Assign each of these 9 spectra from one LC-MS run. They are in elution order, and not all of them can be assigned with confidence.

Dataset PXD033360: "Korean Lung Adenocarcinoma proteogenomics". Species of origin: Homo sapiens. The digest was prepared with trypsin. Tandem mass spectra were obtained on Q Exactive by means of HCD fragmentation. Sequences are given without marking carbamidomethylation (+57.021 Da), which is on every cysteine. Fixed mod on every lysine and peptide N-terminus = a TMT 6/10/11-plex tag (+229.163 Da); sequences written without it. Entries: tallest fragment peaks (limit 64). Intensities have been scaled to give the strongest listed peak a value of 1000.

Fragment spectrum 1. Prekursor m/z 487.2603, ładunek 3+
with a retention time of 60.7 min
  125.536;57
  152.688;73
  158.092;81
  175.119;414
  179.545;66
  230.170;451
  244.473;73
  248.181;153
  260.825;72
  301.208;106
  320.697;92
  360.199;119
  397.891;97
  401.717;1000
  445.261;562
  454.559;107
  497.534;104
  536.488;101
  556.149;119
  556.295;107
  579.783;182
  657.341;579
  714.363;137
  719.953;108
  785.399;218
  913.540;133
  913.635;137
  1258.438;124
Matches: {"ASGPDGATGRGQR at M+1": "99%"}
Molecular formula: C55[13C]4H100N21[15N]O21
Matched intensity: 71%
Bonds covered: 7 of 12
Stretches of unproven order: S2-G3, P4-D5, T8-R10, G11-Q12
Labelled peaks:
y1-NH3: 158.09
y1: 175.12
whole tag: 230.17
b1: 301.21
y3: 360.20
y8^2+: 401.72
b3: 445.26
y5-NH3: 556.30
y12^2+: 579.78
b5: 657.34
b6: 714.36
b7: 785.40

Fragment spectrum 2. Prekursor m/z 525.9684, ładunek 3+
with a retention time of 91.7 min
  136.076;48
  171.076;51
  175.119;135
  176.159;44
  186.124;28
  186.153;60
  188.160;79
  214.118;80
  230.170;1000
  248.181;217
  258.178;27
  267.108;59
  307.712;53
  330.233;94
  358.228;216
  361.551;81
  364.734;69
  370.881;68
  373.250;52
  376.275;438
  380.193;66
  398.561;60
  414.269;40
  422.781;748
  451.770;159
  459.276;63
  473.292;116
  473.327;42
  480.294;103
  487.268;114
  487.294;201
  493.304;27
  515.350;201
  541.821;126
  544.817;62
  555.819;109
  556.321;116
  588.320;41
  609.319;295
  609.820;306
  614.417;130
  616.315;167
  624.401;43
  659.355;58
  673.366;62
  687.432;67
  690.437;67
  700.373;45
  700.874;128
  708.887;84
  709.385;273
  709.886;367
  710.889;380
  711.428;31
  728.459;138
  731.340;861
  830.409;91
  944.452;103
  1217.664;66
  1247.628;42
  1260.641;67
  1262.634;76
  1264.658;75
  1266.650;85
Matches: {"QEEDVNVRK at M+1": "99%"}
Molecular formula: C61[13C]8H117N17[15N]2O22
Matched intensity: 53%
Bonds covered: 7 of 8
Stretches of unproven order: V7-R8
Labelled peaks:
internal-VN-CO: 186.12
internal-VN: 214.12
whole tag: 230.17
y2-NH3^2+: 258.18
y3-NH3^2+: 307.71
a1: 330.23
b1: 358.23
y4-NH3^2+: 364.73
y4^2+: 373.25
y1: 376.28
y5-NH3^2+: 414.27
y5^2+: 422.78
a2: 459.28
y6^2+: 480.29
b2: 487.27
y2-NH3: 515.35
y7^2+: 544.82
a3: 588.32
y3-NH3: 614.42
b3: 616.32
y4-NH3: 728.46
b4: 731.34
b5: 830.41
b6: 944.45
y8: 1217.66

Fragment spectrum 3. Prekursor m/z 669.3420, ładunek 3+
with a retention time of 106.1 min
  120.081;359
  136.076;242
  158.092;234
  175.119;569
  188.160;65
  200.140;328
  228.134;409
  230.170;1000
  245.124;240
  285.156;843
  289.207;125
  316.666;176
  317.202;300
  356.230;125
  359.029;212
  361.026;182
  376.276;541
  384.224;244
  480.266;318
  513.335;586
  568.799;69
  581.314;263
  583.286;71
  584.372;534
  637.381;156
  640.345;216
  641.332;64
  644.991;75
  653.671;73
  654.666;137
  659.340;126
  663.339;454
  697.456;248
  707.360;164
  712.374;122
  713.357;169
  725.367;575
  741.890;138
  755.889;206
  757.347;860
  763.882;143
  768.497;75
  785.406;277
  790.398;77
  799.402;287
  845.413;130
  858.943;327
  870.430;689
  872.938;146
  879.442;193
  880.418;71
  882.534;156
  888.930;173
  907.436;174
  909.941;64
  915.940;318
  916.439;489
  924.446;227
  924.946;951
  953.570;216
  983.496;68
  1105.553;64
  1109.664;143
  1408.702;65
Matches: {"SYTSGPGSR[Methyl]ISSSSFSR": "85%", "anything else": "15%"}
Molecular formula: C82[13C]4H137N24[15N]O30
Matched intensity: 47%
Bonds covered: 12 of 16
Stretches of unproven order: S4-G5, P6-G7, S8-R9
Labelled peaks:
F immonium: 120.08
Y immonium: 136.08
y1-NH3: 158.09
y1: 175.12
whole tag: 230.17
y2-NH3: 245.12
a1: 289.21
b1: 317.20
b2: 480.27
b9^2+: 568.80
b3: 581.31
y5: 583.29
y12^2+: 641.33
prec-H2O^3+: 663.34
b5-H2O: 707.36
b12^2+: 712.37
y14^2+: 713.36
b5: 725.37
b13^2+: 755.89
y7: 757.35
y15^2+: 763.88
b14-H2O^2+: 790.40
b14^2+: 799.40
y16^2+: 845.41
y8: 870.43
b15^2+: 872.94
b7: 879.44

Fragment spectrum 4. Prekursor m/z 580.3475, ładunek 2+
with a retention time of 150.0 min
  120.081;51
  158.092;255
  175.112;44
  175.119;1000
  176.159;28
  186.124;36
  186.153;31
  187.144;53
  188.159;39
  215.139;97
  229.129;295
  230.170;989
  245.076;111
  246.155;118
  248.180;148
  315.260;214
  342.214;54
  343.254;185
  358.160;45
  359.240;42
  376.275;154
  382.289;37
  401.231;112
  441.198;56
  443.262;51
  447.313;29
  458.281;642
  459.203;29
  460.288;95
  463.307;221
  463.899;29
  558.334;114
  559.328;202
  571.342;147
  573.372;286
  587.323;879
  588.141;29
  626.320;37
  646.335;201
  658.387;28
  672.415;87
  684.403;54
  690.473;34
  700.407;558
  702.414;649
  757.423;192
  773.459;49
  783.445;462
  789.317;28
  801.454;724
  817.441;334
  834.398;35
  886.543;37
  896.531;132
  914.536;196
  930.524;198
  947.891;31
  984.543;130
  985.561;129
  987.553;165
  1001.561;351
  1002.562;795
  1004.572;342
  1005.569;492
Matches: {"LDELTLAR": "99%"}
Molecular formula: C48[13C]4H91N12[15N]O16
Matched intensity: 67%
Bonds covered: 7 of 7
Stretches of unproven order: none
Labelled peaks:
y1-NH3: 158.09
y1: 175.12
internal-LT-CO: 187.14
internal-LT: 215.14
y2-NH3: 229.13
whole tag: 230.17
internal-DE: 245.08
y2: 246.16
a1: 315.26
y3-NH3: 342.21
b1: 343.25
internal-DEL: 358.16
y3: 359.24
y4-NH3: 443.26
b2: 458.28
y4: 460.29
a3: 559.33
prec-H2O^2+: 571.34
y5: 573.37
b3: 587.32
a4: 672.42
y6-H2O: 684.40
b4: 700.41
y6: 702.41
a5: 773.46
b5-H2O: 783.45
b5: 801.45
y7: 817.44
a6: 886.54
b6-H2O: 896.53
b6: 914.54

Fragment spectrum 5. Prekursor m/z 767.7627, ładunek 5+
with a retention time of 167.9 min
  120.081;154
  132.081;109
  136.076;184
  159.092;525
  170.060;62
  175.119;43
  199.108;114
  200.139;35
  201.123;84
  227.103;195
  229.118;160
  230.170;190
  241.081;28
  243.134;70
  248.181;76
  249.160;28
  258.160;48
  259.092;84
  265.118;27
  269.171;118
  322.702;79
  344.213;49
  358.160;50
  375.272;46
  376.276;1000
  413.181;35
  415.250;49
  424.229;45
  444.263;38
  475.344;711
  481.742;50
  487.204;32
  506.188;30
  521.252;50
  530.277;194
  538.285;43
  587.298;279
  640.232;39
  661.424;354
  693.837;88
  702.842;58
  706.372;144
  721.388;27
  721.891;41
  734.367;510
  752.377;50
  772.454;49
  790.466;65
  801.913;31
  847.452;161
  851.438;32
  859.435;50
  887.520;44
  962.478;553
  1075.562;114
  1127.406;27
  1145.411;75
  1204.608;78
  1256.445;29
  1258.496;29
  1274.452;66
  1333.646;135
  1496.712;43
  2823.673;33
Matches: {"NADGFIDLEEYIGDM[Oxidation]YSHDGNTDEPEWVK at M+1": "80%", "NADGFIDLEEYIGDM[Oxidation]YSHDGN[Deamidated]TDEPEWVK": "5%"}
Labelled peaks (first sequence):
F immonium: 120.08
Y immonium: 136.08
W immonium: 159.09
internal-EP-CO: 199.11
internal-ID-CO: 201.12
internal-EP: 227.10
internal-ID: 229.12
whole tag: 230.17
internal-EE-H2O: 241.08
internal-LE: 243.13
internal-EE: 259.09
y3-NH3^2+: 322.70
b1: 344.21
internal-DLE: 358.16
y1: 376.28
internal-PEW: 413.18
b2: 415.25
y5^2+: 444.26
y2: 475.34
internal-DLEE: 487.20
b3: 530.28
b4: 587.30
y3: 661.42
y10-NH3^2+: 693.84
a5: 706.37
b5: 734.37
y4-H2O: 772.45
y4: 790.47
b6: 847.45
y5: 887.52
b7: 962.48
b8: 1075.56
b9: 1204.61
b10: 1333.65
b11: 1496.71

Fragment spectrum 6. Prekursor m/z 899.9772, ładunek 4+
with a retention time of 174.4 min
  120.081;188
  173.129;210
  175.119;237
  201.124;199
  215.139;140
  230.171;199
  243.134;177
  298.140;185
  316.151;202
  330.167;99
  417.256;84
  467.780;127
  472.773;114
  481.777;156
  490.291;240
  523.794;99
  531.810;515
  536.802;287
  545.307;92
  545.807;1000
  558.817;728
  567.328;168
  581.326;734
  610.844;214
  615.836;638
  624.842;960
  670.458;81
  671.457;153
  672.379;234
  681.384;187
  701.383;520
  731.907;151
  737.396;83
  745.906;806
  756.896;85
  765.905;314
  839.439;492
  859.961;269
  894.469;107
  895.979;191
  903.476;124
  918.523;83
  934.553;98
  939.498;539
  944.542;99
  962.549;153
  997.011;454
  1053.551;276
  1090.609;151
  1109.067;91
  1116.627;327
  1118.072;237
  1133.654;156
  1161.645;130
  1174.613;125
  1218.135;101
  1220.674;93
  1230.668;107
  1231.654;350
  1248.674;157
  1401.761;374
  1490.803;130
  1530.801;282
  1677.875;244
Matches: {"RTLSSSTQASLEIDSLFEGIDFYTSITRAR at M+3": "90%"}
Molecular formula: C154[13C]4H254N41[15N]O53
Matched intensity: 58%
Bonds covered: 9 of 29
Stretches of unproven order: R1-T7, I13-D14, L16-A29
Labelled peaks:
F immonium: 120.08
internal-LS-CO: 173.13
y1: 175.12
internal-LS: 201.12
internal-TL: 215.14
whole tag: 230.17
internal-LE: 243.13
internal-IDS-H2O: 298.14
internal-IDS: 316.15
internal-SLE: 330.17
b7-H2O^2+: 472.77
b7^2+: 481.78
b8-H2O^2+: 536.80
b8^2+: 545.81
b9^2+: 581.33
b10-H2O^2+: 615.84
b10^2+: 624.84
b11-H2O^2+: 672.38
b11^2+: 681.38
b12-NH3^2+: 737.40
b12^2+: 745.91
b14^2+: 859.96
b15-H2O^2+: 894.47
b15^2+: 903.48
a7: 934.55
b7-H2O: 944.54
b7: 962.55
b8: 1090.61
b19-NH3^2+: 1118.07
a9: 1133.65
b9: 1161.65
b20-NH3^2+: 1174.61
a10: 1220.67
b10-H2O: 1230.67
b10-NH3: 1231.65
b10: 1248.67
b12: 1490.80

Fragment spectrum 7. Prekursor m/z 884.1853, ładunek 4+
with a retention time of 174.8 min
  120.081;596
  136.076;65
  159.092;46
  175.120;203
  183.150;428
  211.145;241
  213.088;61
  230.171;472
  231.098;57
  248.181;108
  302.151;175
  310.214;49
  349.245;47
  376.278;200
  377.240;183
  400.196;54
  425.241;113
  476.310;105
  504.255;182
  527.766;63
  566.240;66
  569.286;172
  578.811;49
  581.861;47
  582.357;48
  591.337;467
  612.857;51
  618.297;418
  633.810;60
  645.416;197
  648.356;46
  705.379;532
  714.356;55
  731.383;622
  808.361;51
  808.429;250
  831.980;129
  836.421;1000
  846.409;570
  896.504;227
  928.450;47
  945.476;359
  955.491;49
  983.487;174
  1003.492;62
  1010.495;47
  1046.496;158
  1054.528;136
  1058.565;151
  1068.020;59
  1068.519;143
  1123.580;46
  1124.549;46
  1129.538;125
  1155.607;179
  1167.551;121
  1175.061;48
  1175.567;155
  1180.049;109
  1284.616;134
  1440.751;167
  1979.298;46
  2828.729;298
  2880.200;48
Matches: {"FVDGGMFATELEYMRDPSTPLVDLNSNQR at M+2": "99%"}
Molecular formula: C151[13C]4H240N39[15N]O50S2
Matched intensity: 79%
Bonds covered: 20 of 28
Stretches of unproven order: T9-E10, Y13-D16, P17-T19, S26-Q28
Labelled peaks:
F immonium: 120.08
Y immonium: 136.08
y1: 175.12
internal-PL-CO: 183.15
internal-PL: 211.15
internal-DP: 213.09
whole tag: 230.17
internal-TE: 231.10
internal-PLV: 310.21
a1: 349.25
b1: 377.24
y3-NH3: 400.20
internal-PLVD: 425.24
b2: 476.31
y4: 504.26
internal-YMRD: 566.24
b3: 591.34
y5: 618.30
b4: 648.36
b5: 705.38
y6-NH3: 714.36
y6: 731.38
a6: 808.43
b6: 836.42
y7: 846.41
y8-NH3: 928.45
y8: 945.48
a7: 955.49
b7: 983.49
y17^2+: 1003.49
b16^2+: 1046.50
b8: 1054.53
y9: 1058.57
y18^2+: 1068.02
y18^2+ isotope: 1068.52
y19^2+: 1124.55
b18-H2O^2+: 1129.54
y10: 1155.61
b19-H2O^2+: 1180.05
b10: 1284.62
y13: 1440.75

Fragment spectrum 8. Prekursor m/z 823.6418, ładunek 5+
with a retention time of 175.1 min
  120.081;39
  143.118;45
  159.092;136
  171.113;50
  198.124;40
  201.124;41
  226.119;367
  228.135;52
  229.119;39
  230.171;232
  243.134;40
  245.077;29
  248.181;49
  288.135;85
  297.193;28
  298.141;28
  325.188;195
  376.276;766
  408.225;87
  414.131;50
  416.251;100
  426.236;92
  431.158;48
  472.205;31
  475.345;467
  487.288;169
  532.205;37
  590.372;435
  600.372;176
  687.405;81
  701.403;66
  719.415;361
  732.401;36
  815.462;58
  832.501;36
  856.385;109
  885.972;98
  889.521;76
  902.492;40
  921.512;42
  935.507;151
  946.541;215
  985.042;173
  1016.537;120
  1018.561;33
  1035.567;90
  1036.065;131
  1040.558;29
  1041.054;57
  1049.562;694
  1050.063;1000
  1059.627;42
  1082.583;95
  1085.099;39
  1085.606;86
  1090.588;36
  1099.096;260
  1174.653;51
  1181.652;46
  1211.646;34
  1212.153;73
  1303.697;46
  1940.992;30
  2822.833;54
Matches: {"WALSQSNPSALRETVVEVPQVTWEDIGGLEDVK at M+3": "98%"}
Molecular formula: C178[13C]8H294N44[15N]2O58
Matched intensity: 87%
Bonds covered: 23 of 32
Stretches of unproven order: P8-T14, P19-Q20, V21-W23
Labelled peaks:
internal-IG-CO: 143.12
W immonium: 159.09
internal-IG: 171.11
internal-PQ-CO: 198.12
internal-LS: 201.12
internal-PQ: 226.12
internal-QV: 228.14
internal-VE: 229.12
whole tag: 230.17
internal-LE: 243.13
internal-ED: 245.08
internal-TW: 288.14
internal-VPQ: 325.19
y1: 376.28
b1: 416.25
internal-PQVT: 426.24
internal-WED: 431.16
y2: 475.35
b2: 487.29
internal-TWED: 532.21
y3: 590.37
b3: 600.37
b4: 687.41
y4-H2O: 701.40
y4: 719.42
b5: 815.46
y5: 832.50
b14^2+: 885.97
y6: 889.52
b6: 902.49
b15^2+: 935.51
y7: 946.54
b16^2+: 985.04
b7: 1016.54
b17-H2O^2+: 1040.56
b17-NH3^2+: 1041.05
b17^2+: 1049.56
b17^2+ isotope: 1050.06
y8: 1059.63
b18-NH3^2+: 1090.59
b18^2+: 1099.10
y9: 1174.65
b20^2+: 1211.65
b20^2+ isotope: 1212.15
y10: 1303.70

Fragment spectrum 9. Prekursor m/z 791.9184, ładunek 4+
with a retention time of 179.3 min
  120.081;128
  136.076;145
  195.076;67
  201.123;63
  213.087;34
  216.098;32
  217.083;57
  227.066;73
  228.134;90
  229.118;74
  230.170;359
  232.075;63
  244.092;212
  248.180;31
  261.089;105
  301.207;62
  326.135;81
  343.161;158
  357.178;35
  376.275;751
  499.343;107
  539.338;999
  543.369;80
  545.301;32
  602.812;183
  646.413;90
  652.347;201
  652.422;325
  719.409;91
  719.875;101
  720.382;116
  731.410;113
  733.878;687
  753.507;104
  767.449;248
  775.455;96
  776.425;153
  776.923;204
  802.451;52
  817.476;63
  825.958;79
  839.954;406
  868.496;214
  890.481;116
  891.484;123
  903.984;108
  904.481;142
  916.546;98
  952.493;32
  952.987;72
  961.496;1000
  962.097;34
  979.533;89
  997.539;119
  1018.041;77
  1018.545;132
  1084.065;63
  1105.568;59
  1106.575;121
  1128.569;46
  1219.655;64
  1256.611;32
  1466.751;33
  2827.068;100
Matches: {"ASTLEAMRDVYIVQDLMETDLYK at M+2": "99%"}
Molecular formula: C134[13C]8H230N30[15N]2O44S2
Matched intensity: 76%
Bonds covered: 17 of 22
Stretches of unproven order: S2-E5, M7-R8, I12-V13
Labelled peaks:
Y immonium: 136.08
internal-DL-CO: 201.12
internal-QD-CO: 216.10
internal-TD: 217.08
internal-VQ: 228.13
internal-DL: 229.12
whole tag: 230.17
internal-QD: 244.09
internal-ME: 261.09
b1: 301.21
internal-VQD: 343.16
internal-QDL: 357.18
y1: 376.28
y2: 539.34
b8^2+: 545.30
b9^2+: 602.81
b10^2+: 652.35
y3: 652.42
b5: 731.41
b11^2+: 733.88
y4: 767.45
b6: 802.45
b13^2+: 839.95
y5: 868.50
b14^2+: 903.98
b14^2+ isotope: 904.48
b15-H2O^2+: 952.49
b15-NH3^2+: 952.99
b15^2+: 961.50
y6-H2O: 979.53
y6: 997.54
b16^2+: 1018.04
b16^2+ isotope: 1018.55
y16-H2O^2+: 1106.58
y7: 1128.57
b11: 1466.75